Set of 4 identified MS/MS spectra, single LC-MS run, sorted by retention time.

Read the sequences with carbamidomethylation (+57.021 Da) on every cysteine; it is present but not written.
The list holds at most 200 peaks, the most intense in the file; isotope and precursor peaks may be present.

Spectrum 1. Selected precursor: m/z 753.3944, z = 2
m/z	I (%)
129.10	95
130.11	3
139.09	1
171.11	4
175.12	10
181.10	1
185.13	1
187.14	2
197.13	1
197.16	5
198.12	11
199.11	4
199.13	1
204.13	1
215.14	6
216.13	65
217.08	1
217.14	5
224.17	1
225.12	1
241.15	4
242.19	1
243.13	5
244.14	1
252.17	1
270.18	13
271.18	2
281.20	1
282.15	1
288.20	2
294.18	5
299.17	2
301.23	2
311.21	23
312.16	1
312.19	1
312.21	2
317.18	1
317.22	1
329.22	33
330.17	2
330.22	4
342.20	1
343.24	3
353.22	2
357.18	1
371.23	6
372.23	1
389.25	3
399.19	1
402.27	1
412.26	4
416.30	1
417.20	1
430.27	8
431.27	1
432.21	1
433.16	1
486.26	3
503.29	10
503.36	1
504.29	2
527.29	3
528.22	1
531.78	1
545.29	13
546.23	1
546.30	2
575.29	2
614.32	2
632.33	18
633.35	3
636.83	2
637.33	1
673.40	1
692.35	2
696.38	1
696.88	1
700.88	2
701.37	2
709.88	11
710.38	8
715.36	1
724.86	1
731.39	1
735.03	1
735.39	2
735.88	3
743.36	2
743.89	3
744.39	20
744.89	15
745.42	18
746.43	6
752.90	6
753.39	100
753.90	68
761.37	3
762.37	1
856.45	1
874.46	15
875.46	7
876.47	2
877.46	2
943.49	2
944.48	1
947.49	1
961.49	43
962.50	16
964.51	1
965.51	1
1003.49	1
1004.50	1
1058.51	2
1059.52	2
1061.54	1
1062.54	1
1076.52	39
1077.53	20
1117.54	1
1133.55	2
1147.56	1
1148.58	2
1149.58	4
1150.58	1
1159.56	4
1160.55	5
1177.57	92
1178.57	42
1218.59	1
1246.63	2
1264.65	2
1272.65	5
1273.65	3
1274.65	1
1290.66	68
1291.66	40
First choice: SKLTDSEIENTLR
Confidence: confident
Marked peaks: y1 at 175.12, y2 at 288.20, y3 at 389.25, y4 at 503.29, y6 at 745.42, y8 at 961.49, y9 at 1076.52, y10 at 1177.57, y11 at 1290.66, y12++ at 709.88, b2 at 216.13, b3 at 329.22, b4 at 430.27, b5 at 545.29, b7 at 761.37, b9 at 1003.49, b10 at 1117.54, b11 at 1218.59, y4-NH3 at 486.26, y8-H2O at 943.49, y8-NH3 at 944.48, y9-H2O at 1058.51, y10-H2O at 1159.56, y10-NH3 at 1160.55, y11-H2O at 1272.65, y11-H2O++ at 636.83, y12-H2O++ at 700.88, y12-NH3++ at 701.37, b2-H2O at 198.12, b2-NH3 at 199.11, b3-H2O at 311.21, b3-NH3 at 312.19, b4-H2O at 412.26, b5-H2O at 527.29, b6-H2O at 614.32, b7-H2O at 743.36, b8-H2O at 856.45, a3 at 301.23, a4 at 402.27, parent-H2O++ at 744.39, parent++ at 753.39, internal LT-CO at 187.14, internal LT-H2O at 197.13, internal LT at 215.14, internal TD at 217.08, internal KL at 242.19, internal LTD-H2O at 312.16, internal LTD at 330.17, internal KLT at 343.24, internal IEN at 357.18, internal LTDS at 417.20, internal TDSE at 433.16, b2-H2O M+1 at 199.13, b2 M+1 at 217.14, b3-H2O M+1 at 312.21, b3 M+1 at 330.22, b4 M+1 at 431.27, y4 M+1 at 504.29, b5 M+1 at 546.30, y11-H2O++ M+1 at 637.33, y12++ M+1 at 710.38, parent-H2O++ M+1 at 744.89, y6 M+1 at 746.43, parent++ M+1 at 753.90, b7 M+1 at 762.37, y8 M+1 at 962.50, b9 M+1 at 1004.50, y9-H2O M+1 at 1059.52, y9 M+1 at 1077.53, y10 M+1 at 1178.57, y11-H2O M+1 at 1273.65, y11-H2O M+2 at 1274.65, y11 M+1 at 1291.66
Probable second peptide in the scan: ELISNASDAADKLR (2+, m/z 751.89): b2 at 243.13, y3 at 416.30, y6 at 673.40, b7 at 715.36, y8 at 875.46, y11 at 1147.56

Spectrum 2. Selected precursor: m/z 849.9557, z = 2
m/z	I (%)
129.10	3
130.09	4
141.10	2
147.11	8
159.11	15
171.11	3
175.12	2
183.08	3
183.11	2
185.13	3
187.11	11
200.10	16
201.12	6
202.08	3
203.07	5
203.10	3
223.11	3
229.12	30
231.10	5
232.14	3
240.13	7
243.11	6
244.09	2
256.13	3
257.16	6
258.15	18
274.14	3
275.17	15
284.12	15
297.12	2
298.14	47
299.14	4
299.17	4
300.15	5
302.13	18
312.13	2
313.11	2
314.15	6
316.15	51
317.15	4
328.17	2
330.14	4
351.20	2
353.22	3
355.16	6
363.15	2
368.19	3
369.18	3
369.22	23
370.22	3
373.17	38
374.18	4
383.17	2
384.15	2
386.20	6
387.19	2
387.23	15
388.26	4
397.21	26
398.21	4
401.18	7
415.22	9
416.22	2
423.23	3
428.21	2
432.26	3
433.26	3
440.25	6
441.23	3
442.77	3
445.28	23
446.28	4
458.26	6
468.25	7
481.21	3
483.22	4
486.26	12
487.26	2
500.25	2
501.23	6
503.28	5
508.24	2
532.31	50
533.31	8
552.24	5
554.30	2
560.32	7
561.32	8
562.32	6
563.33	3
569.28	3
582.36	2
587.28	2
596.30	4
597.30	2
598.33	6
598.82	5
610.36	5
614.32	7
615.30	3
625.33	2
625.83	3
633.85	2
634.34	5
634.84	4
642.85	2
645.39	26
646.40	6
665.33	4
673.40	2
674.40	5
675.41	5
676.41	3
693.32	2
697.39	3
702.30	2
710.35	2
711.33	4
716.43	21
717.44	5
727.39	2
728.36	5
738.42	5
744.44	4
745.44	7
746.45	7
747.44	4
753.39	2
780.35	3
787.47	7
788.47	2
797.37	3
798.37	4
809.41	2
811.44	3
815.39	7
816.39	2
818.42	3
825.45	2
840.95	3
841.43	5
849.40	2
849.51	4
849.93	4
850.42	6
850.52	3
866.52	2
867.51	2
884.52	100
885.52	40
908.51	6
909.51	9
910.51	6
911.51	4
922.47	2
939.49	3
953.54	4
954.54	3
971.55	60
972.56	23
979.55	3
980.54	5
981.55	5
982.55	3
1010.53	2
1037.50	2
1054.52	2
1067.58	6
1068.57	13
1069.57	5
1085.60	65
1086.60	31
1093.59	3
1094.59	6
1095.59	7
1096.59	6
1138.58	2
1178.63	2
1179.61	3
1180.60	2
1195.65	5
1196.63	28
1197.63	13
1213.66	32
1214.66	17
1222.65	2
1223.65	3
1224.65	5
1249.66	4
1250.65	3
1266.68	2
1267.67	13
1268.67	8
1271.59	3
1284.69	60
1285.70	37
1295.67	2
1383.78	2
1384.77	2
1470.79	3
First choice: IDSVAQNSPAALSGLQK
Confidence: confident
Marked peaks: y1 at 147.11, y2 at 275.17, y4 at 445.28, y5 at 532.31, y6 at 645.39, y7 at 716.43, y8 at 787.47, y9 at 884.52, y9++ at 442.77, y10 at 971.55, y11 at 1085.60, y12 at 1213.66, y13 at 1284.69, y13++ at 642.85, y15 at 1470.79, b2 at 229.12, b3 at 316.15, b4 at 415.22, b5 at 486.26, b6 at 614.32, b7 at 728.36, b8 at 815.39, b11 at 1054.52, y1-H2O at 129.10, y1-NH3 at 130.09, y2-H2O at 257.16, y2-NH3 at 258.15, y10-H2O at 953.54, y11-H2O at 1067.58, y11-NH3 at 1068.57, y12-H2O at 1195.65, y12-NH3 at 1196.63, y12-H2O++ at 598.33, y12-NH3++ at 598.82, y13-H2O at 1266.68, y13-NH3 at 1267.67, y13-H2O++ at 633.85, y13-NH3++ at 634.34, y15-NH3++ at 727.39, b3-H2O at 298.14, b4-H2O at 397.21, b5-H2O at 468.25, b6-H2O at 596.30, b7-H2O at 710.35, b7-NH3 at 711.33, b8-H2O at 797.37, b8-NH3 at 798.37, b11-NH3 at 1037.50, a2 at 201.12, a4 at 387.23, a5 at 458.26, parent-H2O++ at 840.95, internal SV-CO at 159.11, internal VA at 171.11, internal AL at 185.13, internal SV at 187.11, internal AQ at 200.10, internal NS at 202.08, internal DS at 203.07, internal PAA at 240.13, internal QN at 243.11, internal SPA at 256.13, internal DSV-H2O at 284.12, internal VAQ at 299.17, internal DSV at 302.13, internal QNS-H2O at 312.13, internal AQN at 314.15, internal QNS at 330.14, internal PAAL at 353.22, internal DSVA at 373.17, internal SVAQ at 386.20, internal AQNS at 401.18, internal PAALS at 440.25, b3-H2O M+1 at 299.14, b3 M+1 at 317.15, internal DSVA M+1 at 374.18, b4-H2O M+1 at 398.21, b4 M+1 at 416.22, y4 M+1 at 446.28, b5 M+1 at 487.26, y5 M+1 at 533.31, y13-NH3++ M+1 at 634.84, y6 M+1 at 646.40, y7 M+1 at 717.44, y8 M+1 at 788.47, b8 M+1 at 816.39, y9 M+1 at 885.52, y10-H2O M+1 at 954.54, y10 M+1 at 972.56, y11-NH3 M+1 at 1069.57, y11 M+1 at 1086.60, y12-NH3 M+1 at 1197.63, y12 M+1 at 1214.66, y13-NH3 M+1 at 1268.67, y13 M+1 at 1285.70

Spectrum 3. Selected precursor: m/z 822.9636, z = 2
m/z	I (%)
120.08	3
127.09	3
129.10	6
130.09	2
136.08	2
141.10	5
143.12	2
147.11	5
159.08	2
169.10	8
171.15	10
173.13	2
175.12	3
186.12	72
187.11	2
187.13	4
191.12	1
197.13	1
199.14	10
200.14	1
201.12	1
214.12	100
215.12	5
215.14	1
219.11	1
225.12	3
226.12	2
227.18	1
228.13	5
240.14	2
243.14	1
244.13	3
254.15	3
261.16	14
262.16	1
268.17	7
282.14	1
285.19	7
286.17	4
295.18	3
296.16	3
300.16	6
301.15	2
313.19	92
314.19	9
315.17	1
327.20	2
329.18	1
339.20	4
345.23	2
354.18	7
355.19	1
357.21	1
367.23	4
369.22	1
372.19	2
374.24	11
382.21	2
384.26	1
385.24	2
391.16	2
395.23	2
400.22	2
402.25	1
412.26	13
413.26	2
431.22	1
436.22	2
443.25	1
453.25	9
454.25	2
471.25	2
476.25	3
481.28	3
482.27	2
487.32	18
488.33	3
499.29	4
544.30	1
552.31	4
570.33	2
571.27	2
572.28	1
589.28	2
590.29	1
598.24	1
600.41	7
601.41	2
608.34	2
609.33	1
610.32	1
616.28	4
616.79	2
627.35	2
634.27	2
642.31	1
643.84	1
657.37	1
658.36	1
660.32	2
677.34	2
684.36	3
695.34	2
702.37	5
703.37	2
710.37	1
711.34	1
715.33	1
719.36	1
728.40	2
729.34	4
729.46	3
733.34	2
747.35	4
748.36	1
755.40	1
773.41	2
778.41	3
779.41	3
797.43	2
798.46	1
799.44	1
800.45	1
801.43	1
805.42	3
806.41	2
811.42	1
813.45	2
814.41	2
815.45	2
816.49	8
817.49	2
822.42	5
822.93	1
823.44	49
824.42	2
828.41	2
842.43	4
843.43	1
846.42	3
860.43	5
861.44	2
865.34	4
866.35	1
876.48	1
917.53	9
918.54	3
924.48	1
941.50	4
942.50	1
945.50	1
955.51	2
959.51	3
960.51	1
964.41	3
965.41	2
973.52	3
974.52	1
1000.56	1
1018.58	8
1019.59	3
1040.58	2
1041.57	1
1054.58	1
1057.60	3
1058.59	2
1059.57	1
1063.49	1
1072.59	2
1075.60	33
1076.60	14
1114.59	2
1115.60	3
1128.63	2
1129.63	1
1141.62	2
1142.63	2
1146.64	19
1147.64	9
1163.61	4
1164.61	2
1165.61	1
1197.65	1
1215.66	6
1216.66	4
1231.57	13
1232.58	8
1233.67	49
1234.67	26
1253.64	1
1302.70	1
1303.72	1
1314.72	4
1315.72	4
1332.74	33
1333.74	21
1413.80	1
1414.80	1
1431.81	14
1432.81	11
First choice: NVVVSAGTTSEILLNK
Confidence: confident
Marked peaks: y1 at 147.11, y2 at 261.16, y3 at 374.24, y4 at 487.32, y5 at 600.41, y7 at 816.49, y8 at 917.53, y9 at 1018.58, y10 at 1075.60, y11 at 1146.64, y12 at 1233.67, y13 at 1332.74, y14 at 1431.81, b2 at 214.12, b3 at 313.19, b4 at 412.26, b5 at 499.29, b6 at 570.33, b7 at 627.35, b8 at 728.40, y1-H2O at 129.10, y1-NH3 at 130.09, y2-NH3 at 244.13, y3-NH3 at 357.21, y9-H2O at 1000.56, y10-H2O at 1057.60, y11-H2O at 1128.63, y12-H2O at 1215.66, y12-H2O++ at 608.34, y13-H2O at 1314.72, y13-NH3 at 1315.72, y13-NH3++ at 658.36, y14-H2O at 1413.80, b3-H2O at 295.18, b3-NH3 at 296.16, b4-NH3 at 395.23, b5-H2O at 481.28, b6-H2O at 552.31, b7-NH3 at 610.32, b9-H2O at 811.42, a2 at 186.12, a3 at 285.19, a4 at 384.26, internal SA at 159.08, internal VS-H2O at 169.10, internal VV-CO at 171.15, internal VS at 187.11, internal VV at 199.14, internal LN-CO at 200.14, internal IL at 227.18, internal LN at 228.13, internal VVS-H2O at 268.17, internal VVS at 286.17, internal VSAG at 315.17, internal VVVS at 385.24, internal TSEI at 431.22, internal SEIL at 443.25, a2 M+1 at 187.13, b2 M+1 at 215.12, y2 M+1 at 262.16, b3 M+1 at 314.19, b4 M+1 at 413.26, y4 M+1 at 488.33, y5 M+1 at 601.41, y7 M+1 at 817.49, y8 M+1 at 918.54, y9 M+1 at 1019.59, y10-H2O M+1 at 1058.59, y10 M+1 at 1076.60, y11-H2O M+1 at 1129.63, y11 M+1 at 1147.64, y12-H2O M+1 at 1216.66, y12 M+1 at 1234.67, y13 M+1 at 1333.74, y14-H2O M+1 at 1414.80, y14 M+1 at 1432.81
Probable second peptide in the scan: ELGIPAVVGCGDATER (2+, m/z 822.41): y1 at 175.12, b2 at 243.14, b3 at 300.16, y4 at 476.25, y8 at 865.34, y9 at 964.41, y10 at 1063.49, y12 at 1231.57

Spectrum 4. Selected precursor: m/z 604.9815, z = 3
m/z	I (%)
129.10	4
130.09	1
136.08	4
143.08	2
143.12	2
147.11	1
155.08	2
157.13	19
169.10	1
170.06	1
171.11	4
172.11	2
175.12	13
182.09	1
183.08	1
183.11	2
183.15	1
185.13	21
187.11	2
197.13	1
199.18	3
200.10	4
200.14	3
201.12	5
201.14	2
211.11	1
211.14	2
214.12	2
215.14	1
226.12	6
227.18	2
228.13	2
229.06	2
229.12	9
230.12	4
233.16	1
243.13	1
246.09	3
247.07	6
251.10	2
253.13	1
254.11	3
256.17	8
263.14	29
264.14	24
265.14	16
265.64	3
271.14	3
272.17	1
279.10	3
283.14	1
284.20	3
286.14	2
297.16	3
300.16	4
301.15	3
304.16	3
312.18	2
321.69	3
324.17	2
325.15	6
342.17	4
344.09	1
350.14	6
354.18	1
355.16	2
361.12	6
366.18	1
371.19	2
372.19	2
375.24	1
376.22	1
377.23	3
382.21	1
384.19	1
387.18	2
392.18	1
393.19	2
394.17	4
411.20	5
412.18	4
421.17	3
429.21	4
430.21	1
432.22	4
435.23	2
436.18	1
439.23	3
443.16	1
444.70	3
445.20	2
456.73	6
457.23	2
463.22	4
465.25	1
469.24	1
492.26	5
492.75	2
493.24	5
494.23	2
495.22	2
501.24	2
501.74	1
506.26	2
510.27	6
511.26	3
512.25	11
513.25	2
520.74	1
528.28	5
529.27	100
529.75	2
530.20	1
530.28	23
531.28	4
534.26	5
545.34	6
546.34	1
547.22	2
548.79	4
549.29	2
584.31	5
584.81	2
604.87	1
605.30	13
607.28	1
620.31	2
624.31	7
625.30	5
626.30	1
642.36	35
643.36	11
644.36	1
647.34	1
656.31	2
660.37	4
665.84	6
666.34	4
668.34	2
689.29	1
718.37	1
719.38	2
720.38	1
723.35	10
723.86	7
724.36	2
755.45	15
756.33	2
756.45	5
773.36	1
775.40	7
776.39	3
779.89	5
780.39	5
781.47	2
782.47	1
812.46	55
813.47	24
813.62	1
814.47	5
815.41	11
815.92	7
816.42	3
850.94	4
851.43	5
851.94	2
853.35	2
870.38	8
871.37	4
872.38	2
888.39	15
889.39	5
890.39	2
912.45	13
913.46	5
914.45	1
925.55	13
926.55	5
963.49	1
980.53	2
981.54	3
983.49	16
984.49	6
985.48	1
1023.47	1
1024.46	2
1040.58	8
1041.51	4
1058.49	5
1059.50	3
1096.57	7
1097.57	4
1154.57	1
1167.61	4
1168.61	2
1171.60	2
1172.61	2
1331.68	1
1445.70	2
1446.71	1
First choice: QAAASVNMDLGLLPQER
Confidence: confident
Marked peaks: y1 at 175.12, y2 at 304.16, y3 at 432.22, y4 at 529.27, y4++ at 265.14, y5 at 642.36, y6 at 755.45, y7 at 812.46, y8 at 925.55, y9 at 1040.58, b2 at 200.10, b3 at 271.14, b4 at 342.17, b5 at 429.21, b6 at 528.28, b8 at 773.36, b9 at 888.39, b11 at 1058.49, y4-H2O at 511.26, y4-NH3 at 512.25, b2-H2O at 182.09, b2-NH3 at 183.08, b3-H2O at 253.13, b3-NH3 at 254.11, b4-H2O at 324.17, b4-NH3 at 325.15, b5-H2O at 411.20, b5-NH3 at 412.18, b6-H2O at 510.27, b7-H2O at 624.31, b7-NH3 at 625.30, b8-NH3 at 756.33, b9-H2O at 870.38, a2 at 172.11, internal AA at 143.08, internal LG-CO at 143.12, internal SV-H2O at 169.10, internal LG at 171.11, internal LP-CO at 183.15, internal SV at 187.11, internal LL-CO at 199.18, internal DL-CO at 201.12, internal LP at 211.14, internal VN at 214.12, internal PQ at 226.12, internal LL at 227.18, internal DL at 229.12, internal NM at 246.09, internal MD at 247.07, internal SVN-H2O at 283.14, internal LGL at 284.20, internal DLG at 286.14, internal SVN at 301.15, internal PQE at 355.16, internal NMD at 361.12, internal ASVN at 372.19, y4++ M+1 at 265.64, b5 M+1 at 430.21, y4-NH3 M+1 at 513.25, y4 M+1 at 530.28, y4 M+2 at 531.28, b7-NH3 M+1 at 626.30, y5 M+1 at 643.36, y5 M+2 at 644.36, y6 M+1 at 756.45, y7 M+1 at 813.47, y7 M+2 at 814.47, b9-H2O M+1 at 871.37, b9-H2O M+2 at 872.38, b9 M+1 at 889.39, b9 M+2 at 890.39, y8 M+1 at 926.55, b11 M+1 at 1059.50

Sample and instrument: The biological source of the sample is Photorhabdus laumondii. Digestion was done with trypsin. Mass spectrometer: Q Exactive.